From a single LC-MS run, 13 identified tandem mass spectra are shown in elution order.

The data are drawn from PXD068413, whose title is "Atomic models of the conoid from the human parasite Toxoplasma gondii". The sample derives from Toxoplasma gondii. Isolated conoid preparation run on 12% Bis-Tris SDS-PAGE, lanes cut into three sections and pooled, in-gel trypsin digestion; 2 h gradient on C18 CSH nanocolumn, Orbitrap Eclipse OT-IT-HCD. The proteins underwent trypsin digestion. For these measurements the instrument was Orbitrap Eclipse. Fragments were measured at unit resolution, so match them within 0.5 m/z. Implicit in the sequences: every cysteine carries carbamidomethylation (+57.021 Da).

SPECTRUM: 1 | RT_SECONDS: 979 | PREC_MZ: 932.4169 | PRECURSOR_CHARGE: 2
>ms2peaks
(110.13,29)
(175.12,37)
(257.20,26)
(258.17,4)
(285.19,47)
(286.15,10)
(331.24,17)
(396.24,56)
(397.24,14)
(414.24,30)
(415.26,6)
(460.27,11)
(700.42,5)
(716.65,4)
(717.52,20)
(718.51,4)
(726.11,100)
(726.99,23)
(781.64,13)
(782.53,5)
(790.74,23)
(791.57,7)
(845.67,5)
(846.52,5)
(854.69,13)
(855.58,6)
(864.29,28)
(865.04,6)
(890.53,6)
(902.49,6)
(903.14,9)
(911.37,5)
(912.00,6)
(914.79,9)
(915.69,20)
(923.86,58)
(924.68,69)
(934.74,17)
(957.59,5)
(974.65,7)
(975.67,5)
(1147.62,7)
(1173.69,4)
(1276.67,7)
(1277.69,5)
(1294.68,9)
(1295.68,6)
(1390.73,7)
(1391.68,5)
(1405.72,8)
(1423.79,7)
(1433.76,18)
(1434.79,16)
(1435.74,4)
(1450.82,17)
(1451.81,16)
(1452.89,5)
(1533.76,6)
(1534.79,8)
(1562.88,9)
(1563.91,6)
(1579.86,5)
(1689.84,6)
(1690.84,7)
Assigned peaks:
y1: 175.12
a2: 257.20
b2: 285.19
y2: 331.24
b3-H2O: 396.24
b3-H2O 13C: 397.24
b3: 414.24
b3 13C: 415.26
y3: 460.27
y5-NH3: 700.42
y5: 717.52
y5 13C: 718.51
y11++: 726.11
y12-H2O++: 781.64
y12++: 790.74
y13++: 864.29
b7: 890.53
parent-H2O++: 923.86
y7-NH3: 957.59
y7: 974.65
y7 13C: 975.67
b9: 1147.62
y9-NH3: 1173.69
y11-NH3: 1433.76
y11-NH3 13C: 1434.79
y11: 1450.82
y11 13C: 1451.81
b12: 1533.76
y12: 1579.86
b13: 1689.84
b13 13C: 1690.84
Proposed sequence: HFEPYSEQEQEERR
P(correct): 99%
Alternative assignments: none found

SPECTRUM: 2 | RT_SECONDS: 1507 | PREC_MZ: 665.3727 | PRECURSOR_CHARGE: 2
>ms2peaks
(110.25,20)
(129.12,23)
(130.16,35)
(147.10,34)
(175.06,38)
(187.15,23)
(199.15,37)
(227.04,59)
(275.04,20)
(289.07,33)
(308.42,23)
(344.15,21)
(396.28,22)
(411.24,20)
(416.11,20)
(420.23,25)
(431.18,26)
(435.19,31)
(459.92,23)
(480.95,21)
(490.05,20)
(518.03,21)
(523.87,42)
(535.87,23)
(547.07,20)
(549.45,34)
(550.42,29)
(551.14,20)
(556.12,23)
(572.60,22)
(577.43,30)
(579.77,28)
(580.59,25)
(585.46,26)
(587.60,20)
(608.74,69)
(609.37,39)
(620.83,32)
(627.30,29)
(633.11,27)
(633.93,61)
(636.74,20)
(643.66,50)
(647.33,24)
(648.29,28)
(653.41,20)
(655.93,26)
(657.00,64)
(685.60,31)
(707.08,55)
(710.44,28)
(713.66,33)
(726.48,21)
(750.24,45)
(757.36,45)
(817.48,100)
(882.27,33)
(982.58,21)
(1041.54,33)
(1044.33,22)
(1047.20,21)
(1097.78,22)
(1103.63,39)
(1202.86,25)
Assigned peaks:
y1-H2O: 129.12
y1: 147.10
a2: 199.15
b2: 227.04
y3: 289.07
y11++: 608.74
b6-H2O: 710.44
b9: 1041.54
y10: 1103.63
Proposed sequence: LIESEREALAAK
P(correct): 90%
Alternative assignments: none found

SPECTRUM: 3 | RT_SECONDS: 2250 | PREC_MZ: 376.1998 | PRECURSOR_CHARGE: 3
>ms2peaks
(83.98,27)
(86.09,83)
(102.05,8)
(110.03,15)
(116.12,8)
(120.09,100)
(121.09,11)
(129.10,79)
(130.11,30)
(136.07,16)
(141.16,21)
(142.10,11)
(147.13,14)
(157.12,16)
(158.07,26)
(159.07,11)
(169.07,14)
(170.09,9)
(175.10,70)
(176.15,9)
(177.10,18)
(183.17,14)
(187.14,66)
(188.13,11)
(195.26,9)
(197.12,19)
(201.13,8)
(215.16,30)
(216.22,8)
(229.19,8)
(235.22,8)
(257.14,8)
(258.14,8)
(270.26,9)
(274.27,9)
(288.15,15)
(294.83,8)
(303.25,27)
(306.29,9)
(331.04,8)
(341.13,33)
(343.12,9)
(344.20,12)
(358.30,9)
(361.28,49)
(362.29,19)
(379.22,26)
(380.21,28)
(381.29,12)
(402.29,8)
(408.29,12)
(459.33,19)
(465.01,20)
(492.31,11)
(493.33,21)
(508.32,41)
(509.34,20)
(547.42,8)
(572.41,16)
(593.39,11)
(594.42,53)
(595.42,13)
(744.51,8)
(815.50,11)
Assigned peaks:
Imm-L/I: 86.09
y1: 175.10
a2: 187.14
b2-H2O: 197.12
b2: 215.16
y2-NH3: 229.19
y3: 303.25
y7++: 344.20
y4: 402.29
y9++: 408.29
y5: 459.33
y6: 572.41
y8: 744.51
y9: 815.50
Proposed sequence: DVPAGDIGVGAR
P(correct): 99%
Alternative assignments: none found

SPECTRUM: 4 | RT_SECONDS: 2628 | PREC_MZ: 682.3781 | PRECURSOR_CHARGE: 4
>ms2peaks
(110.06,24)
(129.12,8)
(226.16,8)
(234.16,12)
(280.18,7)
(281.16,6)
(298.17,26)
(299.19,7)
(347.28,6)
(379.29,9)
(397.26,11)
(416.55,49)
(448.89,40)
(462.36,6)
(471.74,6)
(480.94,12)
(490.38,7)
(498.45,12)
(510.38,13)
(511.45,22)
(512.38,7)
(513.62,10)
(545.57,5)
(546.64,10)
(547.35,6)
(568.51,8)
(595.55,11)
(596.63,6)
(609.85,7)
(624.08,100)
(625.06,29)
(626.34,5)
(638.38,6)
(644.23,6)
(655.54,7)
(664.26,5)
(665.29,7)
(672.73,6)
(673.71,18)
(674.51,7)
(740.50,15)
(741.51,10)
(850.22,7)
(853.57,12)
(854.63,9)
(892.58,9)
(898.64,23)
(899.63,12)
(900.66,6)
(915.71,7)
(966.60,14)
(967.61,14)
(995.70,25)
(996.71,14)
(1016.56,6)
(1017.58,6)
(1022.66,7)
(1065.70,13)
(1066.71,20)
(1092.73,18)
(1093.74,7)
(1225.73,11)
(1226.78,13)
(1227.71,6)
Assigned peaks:
Imm-H: 110.06
b3: 280.18
y3: 416.55
b13+++: 448.89
y10++: 498.45
b10++: 511.45
b15+++: 513.62
y12++: 595.55
b12++: 624.08
y13++: 644.23
b13++: 672.73
y17++: 853.57
y9: 898.64
y9 13C: 899.63
y10: 995.70
y10 13C: 996.71
y11: 1092.73
y11 13C: 1093.74
Proposed sequence: AAHPKPPPPQPQPPPPPPPGSLGAIQR
P(correct): 90%
Alternative assignments: none found

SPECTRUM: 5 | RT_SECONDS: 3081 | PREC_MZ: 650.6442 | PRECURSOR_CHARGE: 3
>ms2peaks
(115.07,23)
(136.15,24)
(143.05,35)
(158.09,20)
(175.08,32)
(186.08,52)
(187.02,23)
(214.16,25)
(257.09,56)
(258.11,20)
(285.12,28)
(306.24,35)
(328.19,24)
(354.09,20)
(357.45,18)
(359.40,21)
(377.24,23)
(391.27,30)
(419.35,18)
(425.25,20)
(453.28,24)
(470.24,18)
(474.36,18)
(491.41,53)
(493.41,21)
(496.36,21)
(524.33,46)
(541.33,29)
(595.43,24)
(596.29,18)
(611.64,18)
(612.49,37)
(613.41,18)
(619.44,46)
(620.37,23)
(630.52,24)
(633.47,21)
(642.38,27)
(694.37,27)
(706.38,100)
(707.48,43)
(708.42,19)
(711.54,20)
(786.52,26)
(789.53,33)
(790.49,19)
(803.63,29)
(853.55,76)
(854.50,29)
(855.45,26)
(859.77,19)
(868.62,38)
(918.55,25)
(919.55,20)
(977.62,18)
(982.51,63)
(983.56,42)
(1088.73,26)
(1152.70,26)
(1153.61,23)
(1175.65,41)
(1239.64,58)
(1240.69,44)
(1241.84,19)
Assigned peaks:
a2: 115.07
b2: 143.05
y1-NH3: 158.09
y1: 175.08
b3: 257.09
y2: 306.24
b4: 328.19
y3: 377.24
b11-H2O++: 419.35
b6-NH3: 425.25
y4-NH3: 474.36
y4: 491.41
b7-NH3: 524.33
b7: 541.33
b8-NH3: 595.43
b8: 612.49
b8 13C: 613.41
y5: 619.44
b9-NH3: 694.37
y6: 706.38
y6 13C: 707.48
b9: 711.54
y7: 853.55
y7 13C: 854.50
y8: 982.51
y8 13C: 983.56
y10: 1152.70
y10 13C: 1153.61
y11: 1239.64
y11 13C: 1240.69
Proposed sequence: AANAGGVAVSGLEM(ox)SQNAMR
P(correct): 99%
Alternative assignments: none found

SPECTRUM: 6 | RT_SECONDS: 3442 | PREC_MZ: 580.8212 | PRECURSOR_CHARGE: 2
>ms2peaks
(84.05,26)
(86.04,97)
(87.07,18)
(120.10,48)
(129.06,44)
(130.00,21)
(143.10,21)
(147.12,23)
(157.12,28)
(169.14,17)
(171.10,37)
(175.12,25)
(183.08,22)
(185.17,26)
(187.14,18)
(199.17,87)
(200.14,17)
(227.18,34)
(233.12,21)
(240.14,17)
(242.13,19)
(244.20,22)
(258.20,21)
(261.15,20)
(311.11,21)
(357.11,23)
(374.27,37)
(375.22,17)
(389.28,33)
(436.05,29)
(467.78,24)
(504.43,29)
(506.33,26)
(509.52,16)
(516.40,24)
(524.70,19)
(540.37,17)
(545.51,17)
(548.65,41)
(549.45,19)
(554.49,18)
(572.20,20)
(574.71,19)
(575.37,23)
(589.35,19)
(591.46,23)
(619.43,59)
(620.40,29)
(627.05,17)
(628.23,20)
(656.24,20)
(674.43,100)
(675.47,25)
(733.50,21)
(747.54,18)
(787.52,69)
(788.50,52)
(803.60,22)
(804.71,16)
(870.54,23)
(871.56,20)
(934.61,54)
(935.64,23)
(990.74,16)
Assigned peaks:
y1: 147.12
y2-NH3: 187.14
a2: 199.17
b2: 227.18
y3-NH3: 258.20
b3: 374.27
y4: 389.28
y9++: 467.78
y5: 504.43
a5: 516.40
y7: 674.43
y7 13C: 675.47
y8: 787.52
y9: 934.61
y9 13C: 935.64
Proposed sequence: LLM(ox)LGLDNAGK
P(correct): 95%
Alternative assignments: none found

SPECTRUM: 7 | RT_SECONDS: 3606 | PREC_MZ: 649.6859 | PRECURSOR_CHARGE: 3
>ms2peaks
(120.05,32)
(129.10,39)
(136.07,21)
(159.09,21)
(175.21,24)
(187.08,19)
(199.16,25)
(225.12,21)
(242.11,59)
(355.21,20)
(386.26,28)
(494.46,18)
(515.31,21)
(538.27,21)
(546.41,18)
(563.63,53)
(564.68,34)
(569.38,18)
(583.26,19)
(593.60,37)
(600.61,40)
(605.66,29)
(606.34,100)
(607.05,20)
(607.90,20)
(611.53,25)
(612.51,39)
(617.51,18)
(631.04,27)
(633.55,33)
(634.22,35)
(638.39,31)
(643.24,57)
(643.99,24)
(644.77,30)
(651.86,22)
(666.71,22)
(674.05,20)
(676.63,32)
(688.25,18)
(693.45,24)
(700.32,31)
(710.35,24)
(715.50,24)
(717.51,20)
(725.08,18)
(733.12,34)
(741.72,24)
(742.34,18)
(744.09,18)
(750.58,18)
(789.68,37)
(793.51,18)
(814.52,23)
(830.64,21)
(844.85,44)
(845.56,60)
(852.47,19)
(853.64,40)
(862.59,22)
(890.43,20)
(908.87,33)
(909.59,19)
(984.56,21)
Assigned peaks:
Imm-F: 120.05
y1: 175.21
b2-NH3: 225.12
b2: 242.11
y3: 386.26
y4: 515.31
y14+++: 569.38
y10++: 612.51
y5: 643.24
y11++: 676.63
y6: 700.32
y12++: 733.12
y13++: 789.68
y7: 814.52
y14++: 853.64
Proposed sequence: IQQLIKDFFNGKEPNR
P(correct): 99%
Alternative assignments: none found

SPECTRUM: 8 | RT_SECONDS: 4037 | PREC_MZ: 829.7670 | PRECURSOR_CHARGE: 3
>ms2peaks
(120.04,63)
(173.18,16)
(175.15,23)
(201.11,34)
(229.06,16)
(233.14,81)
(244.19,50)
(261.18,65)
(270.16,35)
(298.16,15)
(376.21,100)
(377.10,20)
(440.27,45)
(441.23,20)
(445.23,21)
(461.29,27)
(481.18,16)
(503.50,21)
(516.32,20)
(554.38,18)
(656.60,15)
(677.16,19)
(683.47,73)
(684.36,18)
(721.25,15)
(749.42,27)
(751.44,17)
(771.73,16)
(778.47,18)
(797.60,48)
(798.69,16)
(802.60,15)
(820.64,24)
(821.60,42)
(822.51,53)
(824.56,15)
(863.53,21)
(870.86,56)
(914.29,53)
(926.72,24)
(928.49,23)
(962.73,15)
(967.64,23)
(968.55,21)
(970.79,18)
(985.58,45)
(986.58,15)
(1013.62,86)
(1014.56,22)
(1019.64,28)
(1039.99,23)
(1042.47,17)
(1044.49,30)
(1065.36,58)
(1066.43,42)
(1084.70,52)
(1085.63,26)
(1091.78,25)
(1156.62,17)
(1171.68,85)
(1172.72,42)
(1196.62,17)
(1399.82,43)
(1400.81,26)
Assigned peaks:
Imm-F: 120.04
a2: 173.18
b2: 201.11
b3-H2O: 270.16
y3: 376.21
y3 13C: 377.10
y7: 778.47
y18++: 870.86
y19++: 914.29
y20++: 970.79
y21++: 1044.49
y22-H2O++: 1091.78
Proposed sequence: ISSLFLSPAASLSSSSSSSSVETKK
P(correct): 90%
Alternative assignments: none found

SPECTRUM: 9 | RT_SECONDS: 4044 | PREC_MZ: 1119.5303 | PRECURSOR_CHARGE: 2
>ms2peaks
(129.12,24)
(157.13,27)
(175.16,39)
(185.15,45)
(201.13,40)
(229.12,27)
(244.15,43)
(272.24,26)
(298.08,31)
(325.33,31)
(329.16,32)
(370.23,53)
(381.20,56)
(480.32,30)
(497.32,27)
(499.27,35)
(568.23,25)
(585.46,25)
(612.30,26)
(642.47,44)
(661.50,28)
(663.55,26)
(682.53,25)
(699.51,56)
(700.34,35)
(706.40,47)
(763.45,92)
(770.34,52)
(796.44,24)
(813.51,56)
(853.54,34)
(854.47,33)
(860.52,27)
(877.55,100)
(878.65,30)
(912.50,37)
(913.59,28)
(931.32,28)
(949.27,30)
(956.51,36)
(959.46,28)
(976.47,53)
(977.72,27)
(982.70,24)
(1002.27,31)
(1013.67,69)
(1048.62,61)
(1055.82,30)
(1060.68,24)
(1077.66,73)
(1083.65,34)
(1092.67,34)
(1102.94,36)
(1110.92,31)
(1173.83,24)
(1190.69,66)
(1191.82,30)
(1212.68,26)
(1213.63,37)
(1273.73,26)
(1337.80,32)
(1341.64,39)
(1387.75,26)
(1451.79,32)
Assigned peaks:
y1-H2O: 129.12
a2: 157.13
b2: 185.15
b4: 370.23
y3: 381.20
y4: 480.32
b5: 499.27
y6: 706.40
y7: 763.45
b8-NH3: 770.34
y8-NH3: 860.52
y8: 877.55
y8 13C: 878.65
y9-NH3: 959.46
y9: 976.47
b10: 1048.62
y10: 1077.66
parent-H2O++: 1110.92
y11: 1190.69
y11 13C: 1191.82
y12: 1337.80
y13: 1451.79
Proposed sequence: AIANECGANFLTVNGPEVM(ox)SK
P(correct): 99%
Alternative assignments: none found

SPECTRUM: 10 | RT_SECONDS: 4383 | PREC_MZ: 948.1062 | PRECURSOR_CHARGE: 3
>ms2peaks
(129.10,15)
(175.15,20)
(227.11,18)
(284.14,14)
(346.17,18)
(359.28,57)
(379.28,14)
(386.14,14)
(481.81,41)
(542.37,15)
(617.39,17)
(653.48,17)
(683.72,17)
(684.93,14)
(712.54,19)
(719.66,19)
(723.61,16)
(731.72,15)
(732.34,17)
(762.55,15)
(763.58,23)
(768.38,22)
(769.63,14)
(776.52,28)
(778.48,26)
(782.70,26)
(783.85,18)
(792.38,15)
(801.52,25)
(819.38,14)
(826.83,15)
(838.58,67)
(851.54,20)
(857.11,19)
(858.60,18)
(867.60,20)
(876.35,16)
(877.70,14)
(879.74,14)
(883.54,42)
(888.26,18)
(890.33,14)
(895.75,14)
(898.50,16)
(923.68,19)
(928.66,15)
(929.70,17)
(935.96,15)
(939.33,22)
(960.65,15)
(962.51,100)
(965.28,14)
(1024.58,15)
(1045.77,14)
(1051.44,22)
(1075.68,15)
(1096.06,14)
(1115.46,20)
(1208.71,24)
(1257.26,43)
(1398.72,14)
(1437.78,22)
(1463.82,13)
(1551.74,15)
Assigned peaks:
y1: 175.15
b3: 346.17
y3: 359.28
y12++: 683.72
y13++: 732.34
y7: 763.58
y14++: 782.70
y15++: 838.58
y16-H2O++: 858.60
y16++: 867.60
b8-H2O: 962.51
y9: 1024.58
Proposed sequence: TEDM(ox)PFNEEGITPDLIM(ox)NPHAVPSR
P(correct): 99%
Alternative assignments: none found

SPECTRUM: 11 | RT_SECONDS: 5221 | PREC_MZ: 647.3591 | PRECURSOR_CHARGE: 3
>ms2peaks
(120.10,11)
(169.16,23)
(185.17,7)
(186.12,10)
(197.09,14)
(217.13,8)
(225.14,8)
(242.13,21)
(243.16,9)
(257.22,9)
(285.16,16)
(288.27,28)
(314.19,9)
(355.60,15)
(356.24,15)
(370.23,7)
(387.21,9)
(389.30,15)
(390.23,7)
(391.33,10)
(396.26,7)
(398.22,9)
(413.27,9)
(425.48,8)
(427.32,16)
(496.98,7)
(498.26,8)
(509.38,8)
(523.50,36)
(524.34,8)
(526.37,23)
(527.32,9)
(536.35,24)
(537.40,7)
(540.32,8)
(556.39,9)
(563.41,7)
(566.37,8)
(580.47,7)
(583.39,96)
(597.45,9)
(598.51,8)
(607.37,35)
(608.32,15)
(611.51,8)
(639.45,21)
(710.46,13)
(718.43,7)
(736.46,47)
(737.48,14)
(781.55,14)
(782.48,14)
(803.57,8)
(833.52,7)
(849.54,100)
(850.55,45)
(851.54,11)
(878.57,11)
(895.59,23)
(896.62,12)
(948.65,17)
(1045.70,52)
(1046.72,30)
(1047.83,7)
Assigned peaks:
Imm-F: 120.10
b2: 242.13
b3: 356.24
y4: 389.30
y8++: 425.48
b4: 427.32
b10++: 496.98
b5-NH3: 509.38
y10++: 523.50
b5: 526.37
b5 13C: 527.32
y5: 536.35
y11++: 580.47
y6: 607.37
y6 13C: 608.32
a6: 611.51
b6: 639.45
b7: 710.46
y7-H2O: 718.43
y7: 736.46
y7 13C: 737.48
b8: 781.55
y8: 849.54
y8 13C: 850.55
b9-NH3: 878.57
b9: 895.59
b9 13C: 896.62
y9: 948.65
y10: 1045.70
y10 13C: 1046.72
Proposed sequence: IQNAVIAANPVLEAFGNAK
P(correct): 99%
Alternative assignments: none found

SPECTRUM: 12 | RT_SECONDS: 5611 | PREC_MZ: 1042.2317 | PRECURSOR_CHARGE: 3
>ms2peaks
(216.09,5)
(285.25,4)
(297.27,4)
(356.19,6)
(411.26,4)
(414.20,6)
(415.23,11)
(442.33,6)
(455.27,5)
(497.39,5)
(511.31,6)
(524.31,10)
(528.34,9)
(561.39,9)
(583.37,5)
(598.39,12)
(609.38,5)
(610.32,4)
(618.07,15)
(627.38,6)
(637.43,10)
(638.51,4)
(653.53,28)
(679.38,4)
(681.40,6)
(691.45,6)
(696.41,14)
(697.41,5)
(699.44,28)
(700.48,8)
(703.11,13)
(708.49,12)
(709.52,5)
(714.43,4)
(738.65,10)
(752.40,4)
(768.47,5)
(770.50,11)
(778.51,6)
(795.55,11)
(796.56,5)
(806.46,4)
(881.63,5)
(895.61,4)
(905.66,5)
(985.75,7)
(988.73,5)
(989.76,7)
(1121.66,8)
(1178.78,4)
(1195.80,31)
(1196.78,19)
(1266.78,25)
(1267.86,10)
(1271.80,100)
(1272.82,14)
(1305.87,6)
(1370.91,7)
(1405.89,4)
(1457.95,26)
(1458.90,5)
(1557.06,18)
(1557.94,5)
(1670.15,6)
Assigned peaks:
b4: 411.26
b5: 524.31
b11++: 561.39
y11++: 598.39
b12++: 618.07
b6: 637.43
b6 13C: 638.51
b13++: 653.53
y6-H2O: 681.40
b7-NH3: 691.45
y6: 699.44
y6 13C: 700.48
b14++: 703.11
b7: 708.49
b7 13C: 709.52
b15++: 738.65
y7-H2O: 752.40
y7: 770.50
b8-NH3: 778.51
b8: 795.55
b8 13C: 796.56
b11: 1121.66
y11: 1195.80
y11 13C: 1196.78
y12: 1266.78
y12 13C: 1267.86
b13: 1305.87
Proposed sequence: NPQALLASPNDLAVAVGQVAPLSQAPAQQQK
P(correct): 90%
Alternative assignments: none found

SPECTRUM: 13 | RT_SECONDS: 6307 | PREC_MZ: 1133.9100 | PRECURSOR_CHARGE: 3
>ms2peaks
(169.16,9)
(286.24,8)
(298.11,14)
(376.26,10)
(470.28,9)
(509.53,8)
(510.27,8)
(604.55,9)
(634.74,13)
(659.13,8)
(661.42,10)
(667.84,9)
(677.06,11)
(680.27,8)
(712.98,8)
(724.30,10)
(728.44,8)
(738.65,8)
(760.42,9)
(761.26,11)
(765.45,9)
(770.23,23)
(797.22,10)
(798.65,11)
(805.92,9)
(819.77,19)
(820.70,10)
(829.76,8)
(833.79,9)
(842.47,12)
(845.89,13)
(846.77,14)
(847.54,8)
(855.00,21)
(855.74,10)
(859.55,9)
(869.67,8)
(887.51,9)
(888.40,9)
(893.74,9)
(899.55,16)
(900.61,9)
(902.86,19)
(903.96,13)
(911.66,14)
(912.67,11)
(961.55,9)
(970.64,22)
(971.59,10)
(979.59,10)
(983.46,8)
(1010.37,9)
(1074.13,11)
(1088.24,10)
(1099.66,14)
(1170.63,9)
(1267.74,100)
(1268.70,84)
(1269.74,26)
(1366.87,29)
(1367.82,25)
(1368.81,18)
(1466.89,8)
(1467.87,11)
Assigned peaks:
b3: 376.26
y5: 509.53
b12++: 677.06
b6: 765.45
b14++: 770.23
b15++: 819.77
y8: 842.47
y17++: 846.77
b16++: 855.00
y9: 899.55
y9 13C: 900.61
b17++: 911.66
b8-H2O: 961.55
y10: 970.64
y10 13C: 971.59
b8: 979.59
y11: 1099.66
y12: 1170.63
y13: 1267.74
y13 13C: 1268.70
y14: 1366.87
y14 13C: 1367.82
Proposed sequence: DFIKNM(ox)ITGTSQADVALLVVPAEAGGFEGAFSK
P(correct): 99%
Alternative assignments: none found